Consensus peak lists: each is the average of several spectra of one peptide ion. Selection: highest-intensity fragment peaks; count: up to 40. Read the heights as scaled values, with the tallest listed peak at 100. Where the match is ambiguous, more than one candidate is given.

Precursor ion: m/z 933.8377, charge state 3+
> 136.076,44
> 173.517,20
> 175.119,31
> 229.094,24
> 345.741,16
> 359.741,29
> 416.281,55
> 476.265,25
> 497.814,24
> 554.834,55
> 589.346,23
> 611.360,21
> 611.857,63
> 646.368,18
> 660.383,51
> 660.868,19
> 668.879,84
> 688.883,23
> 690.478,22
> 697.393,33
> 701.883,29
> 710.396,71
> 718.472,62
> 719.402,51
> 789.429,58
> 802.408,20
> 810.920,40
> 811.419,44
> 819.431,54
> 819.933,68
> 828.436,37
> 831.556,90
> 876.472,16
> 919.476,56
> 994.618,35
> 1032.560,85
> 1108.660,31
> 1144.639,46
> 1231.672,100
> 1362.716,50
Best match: [iTRAQ4plex]-K[iTRAQ4plex]TSLLYNNNTMSIIEEALMGIR
Est. probability: 99%
Explained intensity: 75%
Bonds covered: 14 of 21
Taxon: Plasmodium falciparum
Stretches of unproven order: K1-L4, I13-E15, M19-I21
What each peak is:
136.076 → Y immonium
175.119 → y1
229.094 → internal-NN
359.741 → b4 2+
416.281 → b5 2+
476.265 → y4
497.814 → b6 2+
554.834 → b7 2+
589.346 → y5
611.857 → b8 2+
660.383 → y6
668.879 → b9 2+
690.478 → a4
710.396 → b10-H2O 2+
718.472 → b4
719.402 → b10 2+
789.429 → y7
819.431 → b12-H2O 2+
819.933 → b12-H2O 2+ isotope
828.436 → b12 2+
831.556 → b5
876.472 → b13-NH3 2+
994.618 → b6
1108.660 → b7
1144.639 → y10
1231.672 → y11
1362.716 → y12

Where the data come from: Derived from Plasmodium falciparum. Fragmentation was done with HCD.